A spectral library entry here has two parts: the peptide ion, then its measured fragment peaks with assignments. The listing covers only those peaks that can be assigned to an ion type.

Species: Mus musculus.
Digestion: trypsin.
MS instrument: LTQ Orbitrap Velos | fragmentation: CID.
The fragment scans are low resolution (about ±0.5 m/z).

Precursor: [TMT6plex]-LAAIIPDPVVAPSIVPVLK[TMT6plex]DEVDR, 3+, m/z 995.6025
485.27 / 24 b3; 598.41 / 32 b4; 711.55 / 100 b5; 712.55 / 50 b5 iso1; 923.59 / 50 b7; 983.25 / 15 y16++; 1089.46 / 32 y18++; 1119.76 / 17 b9;
1138.07 / 66 y19++; 1286.47 / 17 y22++; 1289.71 / 15 b11; 1299.69 / 25 y9; 1398.69 / 23 y10
Certainty: very strong, 99%

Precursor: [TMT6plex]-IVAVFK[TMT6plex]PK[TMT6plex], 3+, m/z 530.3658
315.25 / 15 a1; 343.30 / 24 b1; 376.25 / 34 y1; 415.91 / 27 y3++; 442.30 / 17 b2; 443.24 / 7 b2 iso1; 473.31 / 59 y2; 474.16 / 8 y2 iso1;
489.33 / 30 y4++; 513.31 / 35 b3; 514.46 / 9 b3 iso1; 538.85 / 12 y5++; 558.97 / 63 b6++; 574.38 / 30 y6++; 612.47 / 15 b4; 624.04 / 100 y7++;
759.61 / 6 b5; 977.69 / 8 y4
Certainty: very strong, 99%

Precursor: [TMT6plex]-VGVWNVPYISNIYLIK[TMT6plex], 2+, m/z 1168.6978
376.28 / 4 y1; 485.29 / 11 b3; 489.46 / 5 y2; 602.37 / 8 y3; 671.50 / 9 b4; 757.40 / 4 a5; 765.61 / 11 y4; 785.43 / 37 b5;
786.44 / 16 b5 iso1; 856.57 / 18 a6; 884.49 / 62 b6; 885.49 / 20 b6 iso1; 992.57 / 6 y6; 1061.55 / 9 y7-H2O; 1079.64 / 14 y7; 1080.77 / 7 y7 iso1;
1126.48 / 14 b8-H2O; 1144.61 / 9 b8; 1145.43 / 5 b8 iso1; 1159.97 / 10 precursor-H2O++; 1239.81 / 6 b9-H2O; 1257.70 / 11 b9; 1344.71 / 7 b10; 1452.82 / 100 y10;
1453.85 / 47 y10 iso1; 1458.69 / 13 b11; 1459.51 / 6 b11 iso1; 1571.82 / 9 b12; 1572.88 / 4 b12 iso1; 1665.87 / 7 y12; 1666.91 / 4 y12 iso1; 1734.85 / 6 b13;
1735.86 / 5 b13 iso1; 1847.86 / 5 b14; 1852.00 / 7 y13; 1852.90 / 7 y13 iso1; 1960.97 / 15 b15
Certainty: very strong, 99%

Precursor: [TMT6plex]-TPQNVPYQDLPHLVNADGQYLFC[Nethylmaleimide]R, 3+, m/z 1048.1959
670.39 / 21 b4; 741.38 / 18 a5; 769.44 / 90 b5; 770.42 / 28 b5 iso1; 810.70 / 95 b12++; 826.39 / 16 y5; 831.33 / 45 y13++; 867.19 / 66 b13++;
879.69 / 79 y14++; 916.74 / 74 b14++; 936.17 / 93 y15++; 973.69 / 56 b15++; 1008.86 / 22 b16++; 1011.41 / 100 y7; 1012.39 / 58 y7 iso1; 1066.76 / 39 b17++;
1126.47 / 37 y8; 1127.46 / 22 y8 iso1; 1159.38 / 25 b19++; 1187.47 / 23 y19++; 1197.55 / 26 y9; 1198.52 / 17 y9 iso1; 1240.87 / 19 b20++; 1272.57 / 67 b9;
1297.57 / 27 b21++; 1311.48 / 76 y10; 1312.46 / 72 y10 iso1; 1370.87 / 18 b22++; 1385.61 / 96 b10; 1386.63 / 82 b10 iso1; 1410.54 / 60 y11; 1411.58 / 47 y11 iso1;
1523.67 / 19 y12; 1524.56 / 19 y12 iso1; 1642.74 / 42 y13-H2O; 1757.82 / 30 y14; 1758.81 / 33 y14 iso1
Certainty: very strong, 99%